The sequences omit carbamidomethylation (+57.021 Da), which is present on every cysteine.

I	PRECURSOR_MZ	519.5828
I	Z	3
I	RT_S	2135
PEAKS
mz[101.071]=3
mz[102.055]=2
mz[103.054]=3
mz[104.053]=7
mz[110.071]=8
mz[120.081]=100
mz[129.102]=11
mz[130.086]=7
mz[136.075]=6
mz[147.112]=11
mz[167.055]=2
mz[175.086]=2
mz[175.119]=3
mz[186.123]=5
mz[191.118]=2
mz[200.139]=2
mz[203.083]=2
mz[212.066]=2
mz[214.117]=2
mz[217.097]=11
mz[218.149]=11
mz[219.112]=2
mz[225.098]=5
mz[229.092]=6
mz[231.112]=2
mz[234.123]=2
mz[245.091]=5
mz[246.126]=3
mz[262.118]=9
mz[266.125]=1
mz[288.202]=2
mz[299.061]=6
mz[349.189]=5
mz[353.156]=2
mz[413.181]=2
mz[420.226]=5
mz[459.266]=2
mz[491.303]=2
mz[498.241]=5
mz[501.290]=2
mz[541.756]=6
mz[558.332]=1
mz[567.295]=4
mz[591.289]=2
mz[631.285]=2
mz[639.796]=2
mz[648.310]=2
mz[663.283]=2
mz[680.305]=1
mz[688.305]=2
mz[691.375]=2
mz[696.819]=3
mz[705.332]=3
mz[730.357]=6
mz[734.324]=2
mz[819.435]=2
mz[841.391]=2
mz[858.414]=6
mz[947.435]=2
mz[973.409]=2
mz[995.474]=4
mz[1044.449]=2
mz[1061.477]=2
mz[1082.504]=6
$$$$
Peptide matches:
  FNNVSHQYFAMAK, high, 99%
Chemical formula: C71H101N19O19S | Theoretical neutral mass: 1555.7242 Da | Matched intensity: 80% | Bonds covered: 12 of 12 | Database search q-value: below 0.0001 | From protein: Uncharacterized protein LOC116287357 (LOC116287357, A0A6P8H0D8)
Ions assigned: 120.081 is imm. F | 147.112 is y1 | 129.102 is y1-H2O | 218.149 is y2 | 262.118 is b2 | 110.071 is imm. H | 104.053 is imm. M | 130.086 is y1-NH3 | 136.075 is imm. Y | 229.092 is int. NN | 730.357 is y6 | 541.756 is y9++ | 1082.504 is y9 | 858.414 is y7 | 245.091 is b2-NH3 | 349.189 is y3 | 420.226 is y4 | 225.098 is int. SH | 186.123 is int. NV-CO | 498.241 is y8++ | 567.295 is y5 | 995.474 is y8 | 101.071 is imm. Q | 705.332 is y12++ | 648.310 is y11++ | 234.123 is a2 | 841.391 is y7-NH3 | 214.117 is int. NV | 200.139 is y2-H2O | 353.156 is int. SHQ | 591.289 is y10++ | 191.118 is int. FA-CO | 973.409 is b8-NH3 | 203.083 is int. AM | 639.796 is y11-NH3++ | 219.112 is int. FA | 266.125 is int. HQ

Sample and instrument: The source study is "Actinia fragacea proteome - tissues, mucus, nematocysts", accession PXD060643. Origin (species): Actinia fragacea. Experimental condition: material: nematocysts; extract: SDT buffer protein extract, trypsin digest. Digestion of the proteins employed trypsin. Instrument: Q Exactive HF.